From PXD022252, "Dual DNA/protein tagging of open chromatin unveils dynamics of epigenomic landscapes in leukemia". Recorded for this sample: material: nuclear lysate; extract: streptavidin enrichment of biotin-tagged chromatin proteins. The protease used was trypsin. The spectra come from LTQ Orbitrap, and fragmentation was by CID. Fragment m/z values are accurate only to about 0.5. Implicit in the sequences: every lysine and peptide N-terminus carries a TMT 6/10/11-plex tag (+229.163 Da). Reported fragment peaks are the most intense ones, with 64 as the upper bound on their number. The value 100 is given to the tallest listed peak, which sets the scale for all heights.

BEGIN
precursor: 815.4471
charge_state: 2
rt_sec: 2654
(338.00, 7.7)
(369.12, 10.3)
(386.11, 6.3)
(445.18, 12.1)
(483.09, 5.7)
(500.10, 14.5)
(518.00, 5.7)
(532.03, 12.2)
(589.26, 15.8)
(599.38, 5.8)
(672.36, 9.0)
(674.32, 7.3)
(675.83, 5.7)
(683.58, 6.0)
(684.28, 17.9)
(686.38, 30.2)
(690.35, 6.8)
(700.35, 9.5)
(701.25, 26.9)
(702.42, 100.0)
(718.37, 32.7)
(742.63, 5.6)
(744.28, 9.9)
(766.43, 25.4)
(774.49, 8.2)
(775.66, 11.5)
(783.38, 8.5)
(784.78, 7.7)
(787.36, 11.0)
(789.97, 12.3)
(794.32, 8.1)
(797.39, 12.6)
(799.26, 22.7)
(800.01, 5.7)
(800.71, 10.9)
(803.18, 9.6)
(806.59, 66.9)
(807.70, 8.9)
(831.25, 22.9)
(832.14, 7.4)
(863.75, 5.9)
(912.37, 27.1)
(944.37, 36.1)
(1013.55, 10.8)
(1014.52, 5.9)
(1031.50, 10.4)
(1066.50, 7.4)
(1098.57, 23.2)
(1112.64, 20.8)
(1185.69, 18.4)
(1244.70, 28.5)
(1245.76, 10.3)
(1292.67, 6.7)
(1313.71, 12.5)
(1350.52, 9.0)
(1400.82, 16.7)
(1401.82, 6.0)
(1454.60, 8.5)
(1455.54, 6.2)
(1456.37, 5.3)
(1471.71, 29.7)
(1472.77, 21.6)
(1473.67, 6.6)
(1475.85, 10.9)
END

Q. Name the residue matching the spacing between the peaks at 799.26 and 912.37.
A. Taking the difference yields 113.11, in agreement with leucine or isoleucine (L/I), residue mass 113.08.

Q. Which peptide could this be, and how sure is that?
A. SQSWILSVNPNR, probability 99%

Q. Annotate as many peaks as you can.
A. 369.12: y3-NH3 | 386.11: y3 | 445.18: b2 | 483.09: y4-NH3 | 500.10: y4 | 532.03: b3 | 599.38: y5 | 686.38: y6 | 690.35: a4 | 700.35: b4-H2O | 701.25: b4-NH3 | 718.37: b4 | 799.26: y7 | 806.59: p-H2O²⁺ | 831.25: b5 | 832.14: b5 isotope | 912.37: y8 | 944.37: b6 | 1013.55: b7-H2O | 1031.50: b7 | 1098.57: y9 | 1112.64: b8-H2O | 1185.69: y10 | 1244.70: b9 | 1245.76: b9 isotope | 1313.71: y11